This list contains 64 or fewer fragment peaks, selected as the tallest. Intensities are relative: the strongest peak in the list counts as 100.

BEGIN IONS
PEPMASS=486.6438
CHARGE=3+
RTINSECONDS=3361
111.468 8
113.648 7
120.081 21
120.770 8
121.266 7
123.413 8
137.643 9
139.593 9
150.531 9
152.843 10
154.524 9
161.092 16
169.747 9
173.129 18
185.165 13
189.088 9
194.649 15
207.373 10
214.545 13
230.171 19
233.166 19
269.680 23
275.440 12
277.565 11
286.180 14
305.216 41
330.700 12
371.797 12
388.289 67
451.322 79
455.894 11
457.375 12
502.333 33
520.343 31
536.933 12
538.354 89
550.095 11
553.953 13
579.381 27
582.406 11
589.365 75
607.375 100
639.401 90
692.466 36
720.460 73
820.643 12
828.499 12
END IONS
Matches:
1. K[TMTpro]SSLVTSK[TMTpro]: 90%
Calculated mass: 1456.9110 Da | Matched intensity: 62%
Peak identities:
607.375 → b3
639.401 → y3
538.354 → y2
451.322 → y1
589.365 → b3-H2O
720.460 → b4
305.216 → tag ion
692.466 → a4
502.333 → b2-H2O
520.343 → b2
579.381 → a3
269.680 → y2++
161.092 → int(TS-CO)
189.088 → int(TS)

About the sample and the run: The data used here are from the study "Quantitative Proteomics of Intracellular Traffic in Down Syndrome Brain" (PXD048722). Source species: Mus musculus. Sample details: strain: Ts65Dn x B6C3F1 offspring; material: cerebral cortex synaptic fraction; extract: Triton-insoluble synaptic fraction. enzyme=trypsin. Instrument: Orbitrap Fusion.